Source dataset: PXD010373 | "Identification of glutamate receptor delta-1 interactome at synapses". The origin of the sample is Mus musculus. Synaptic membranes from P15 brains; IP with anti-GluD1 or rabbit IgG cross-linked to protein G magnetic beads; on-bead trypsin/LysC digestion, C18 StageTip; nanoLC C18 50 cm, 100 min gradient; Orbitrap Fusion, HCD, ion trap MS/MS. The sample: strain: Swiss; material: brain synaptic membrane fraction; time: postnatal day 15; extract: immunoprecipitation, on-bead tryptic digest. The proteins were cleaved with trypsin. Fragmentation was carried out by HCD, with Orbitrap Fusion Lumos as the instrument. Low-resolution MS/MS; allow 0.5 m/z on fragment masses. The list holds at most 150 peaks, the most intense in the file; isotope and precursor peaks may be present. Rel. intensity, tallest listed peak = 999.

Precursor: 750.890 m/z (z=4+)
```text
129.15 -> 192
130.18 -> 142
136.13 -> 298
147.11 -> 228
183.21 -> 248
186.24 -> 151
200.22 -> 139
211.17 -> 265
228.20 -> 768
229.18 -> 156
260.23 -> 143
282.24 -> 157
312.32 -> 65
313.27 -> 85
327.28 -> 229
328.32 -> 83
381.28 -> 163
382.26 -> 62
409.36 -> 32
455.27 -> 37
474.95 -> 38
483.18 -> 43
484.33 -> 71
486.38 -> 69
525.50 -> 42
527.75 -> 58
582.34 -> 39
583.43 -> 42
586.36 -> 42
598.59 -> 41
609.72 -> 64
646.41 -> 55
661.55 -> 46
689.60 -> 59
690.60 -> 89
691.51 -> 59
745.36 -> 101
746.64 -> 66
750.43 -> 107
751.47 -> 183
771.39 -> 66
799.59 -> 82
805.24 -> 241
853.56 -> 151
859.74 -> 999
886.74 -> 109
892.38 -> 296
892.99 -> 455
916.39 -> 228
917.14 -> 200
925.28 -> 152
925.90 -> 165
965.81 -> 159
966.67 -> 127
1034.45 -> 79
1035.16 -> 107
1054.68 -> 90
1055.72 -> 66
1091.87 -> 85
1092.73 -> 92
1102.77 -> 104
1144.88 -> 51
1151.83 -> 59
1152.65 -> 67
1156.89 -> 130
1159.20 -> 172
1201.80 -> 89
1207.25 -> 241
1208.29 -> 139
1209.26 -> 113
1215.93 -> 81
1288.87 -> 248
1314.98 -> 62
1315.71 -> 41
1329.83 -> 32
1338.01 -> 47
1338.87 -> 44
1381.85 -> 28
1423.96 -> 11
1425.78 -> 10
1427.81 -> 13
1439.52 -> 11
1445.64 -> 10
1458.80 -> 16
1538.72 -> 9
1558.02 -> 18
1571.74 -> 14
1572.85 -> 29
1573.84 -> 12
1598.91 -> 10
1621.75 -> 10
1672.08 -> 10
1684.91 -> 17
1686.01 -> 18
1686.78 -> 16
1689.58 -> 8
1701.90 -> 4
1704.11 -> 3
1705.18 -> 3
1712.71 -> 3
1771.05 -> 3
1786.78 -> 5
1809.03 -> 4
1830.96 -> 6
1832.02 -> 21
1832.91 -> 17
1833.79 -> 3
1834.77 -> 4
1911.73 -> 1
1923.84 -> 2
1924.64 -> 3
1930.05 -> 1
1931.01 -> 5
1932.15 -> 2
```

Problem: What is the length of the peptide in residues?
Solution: Its length is 25 residues.

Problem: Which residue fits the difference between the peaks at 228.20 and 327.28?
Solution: Subtraction gives 99.08, which matches the residue mass of valine (V) (99.07).

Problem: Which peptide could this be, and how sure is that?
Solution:
* LNVVYTEDHVFSSEYYSPLRDLLLK, 0.99

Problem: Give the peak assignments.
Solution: y1 (147.11), y2 (260.23), y4 (486.38), y8++ (484.33), y9 (1054.68), y10++ (609.72), y15 (1830.96), y16++ (965.81), y17++ (1034.45), y18++ (1091.87), y19+++ (771.39), y20+++ (805.24), y22++ (1338.01), y23+++ (925.28), b2 (228.20), b3 (327.28), b6 (690.60), b22++ (1314.98), y1-H2O (129.15), y5-H2O (583.43), b2-NH3 (211.17), b4-NH3 (409.36), b10-H2O (1152.65), a2 (200.22), b15++ or y22+++ (892.38), y15++ or b8-H2O (916.39), Imm-Y (136.13), y9 13C (1055.72)

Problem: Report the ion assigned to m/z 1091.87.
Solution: mz=1091.87; ion=y18++; description=the last 18 residues (DHVFSSEYYSPLRDLLLK), charge 2+

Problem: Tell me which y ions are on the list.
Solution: y1, y2, y4, y8, y9, y10, y15, y16, y17, y18, y19, y20, y22 and y23.

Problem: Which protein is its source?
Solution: Ras GTPase-activating protein 3 (Rasa3, Q60790), residues 285 to 309.

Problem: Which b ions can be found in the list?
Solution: b2, b3, b6 and b22.